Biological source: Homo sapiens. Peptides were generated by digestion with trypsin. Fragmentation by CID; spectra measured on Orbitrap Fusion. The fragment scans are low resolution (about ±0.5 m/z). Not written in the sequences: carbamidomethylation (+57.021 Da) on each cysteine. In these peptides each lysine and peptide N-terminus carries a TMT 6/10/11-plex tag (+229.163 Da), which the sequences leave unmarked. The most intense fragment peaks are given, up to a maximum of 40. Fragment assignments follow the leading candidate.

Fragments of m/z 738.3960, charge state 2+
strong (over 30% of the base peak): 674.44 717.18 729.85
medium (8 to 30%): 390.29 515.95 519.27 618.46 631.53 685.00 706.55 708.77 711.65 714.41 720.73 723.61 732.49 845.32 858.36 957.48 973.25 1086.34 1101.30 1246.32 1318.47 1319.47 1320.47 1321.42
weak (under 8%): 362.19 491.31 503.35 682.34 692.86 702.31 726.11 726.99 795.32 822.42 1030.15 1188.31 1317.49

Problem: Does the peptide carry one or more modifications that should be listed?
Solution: No.

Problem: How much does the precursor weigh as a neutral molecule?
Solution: It is 1474.777 Da, since (m/z − 1.00728) × 2 gives that value.

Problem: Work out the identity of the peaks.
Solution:
* 957.48 = y9
* 519.27 = b2
* 618.46 = b3
* 973.25 = b6
* 845.32 = b5
* 1086.34 = y10
* 858.36 = y8
* 390.29 = b1
* 1101.30 = b8
* 732.49 = b4
* 714.41 = b4-H2O
* 503.35 = y5
* 1188.31 = b9
* 491.31 = a2
* 362.19 = a1

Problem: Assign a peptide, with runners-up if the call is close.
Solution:
  CEVNLQGASLR (high, 99%)

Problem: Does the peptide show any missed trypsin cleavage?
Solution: None present.

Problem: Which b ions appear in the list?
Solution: b1, b2, b3, b4, b5, b6, b8 and b9.